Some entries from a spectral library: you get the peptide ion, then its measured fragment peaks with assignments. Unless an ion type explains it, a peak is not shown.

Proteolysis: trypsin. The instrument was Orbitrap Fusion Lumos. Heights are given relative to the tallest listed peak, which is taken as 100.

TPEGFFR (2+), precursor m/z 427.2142
102.055 16 = imm. E
112.087 6 = imm. R-NH3
120.081 60 = imm. F
158.092 10 = y1-NH3
171.113 24 = a2
175.119 56 = y1
181.097 7 = b2-H2O
199.108 37 = b2
227.103 18 = int PE
305.161 9 = y2-NH3
322.188 11 = y2
367.684 6 = y6-H2O^2
376.691 42 = y6^2
469.257 7 = y3
526.279 95 = y4
637.311 15 = y5-H2O
655.321 100 = y5
752.375 28 = y6
Confidence in the match: 99%

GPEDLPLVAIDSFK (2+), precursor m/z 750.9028
127.087 11 = a2
129.102 7 = y1-H2O
130.086 3 = y1-NH3
147.113 6 = y1
155.082 18 = b2
183.149 8 = int LP-CO
199.108 3 = int PE-CO
201.123 6 = int DL-CO
211.144 8 = int LP
227.103 10 = int PE
229.119 4 = int DL
245.077 6 = int ED
256.129 4 = a3
266.115 3 = b3-H2O
284.125 10 = b3
294.183 4 = y2
310.214 8 = int PLV
342.130 23 = int PED
381.140 5 = b4-H2O
381.211 3 = y3
381.252 12 = int PLVA
399.152 26 = b4
484.242 21 = a5
494.228 4 = b5-H2O
494.335 5 = int PLVAI
496.242 12 = y4
512.237 10 = b5
609.341 13 = y11^2
680.364 20 = y6
779.431 15 = y7
892.512 7 = y8
971.562 4 = y9-H2O
989.569 100 = y9
1102.652 8 = y10
1217.677 8 = y11
1346.723 5 = y12
Confidence in the match: 99%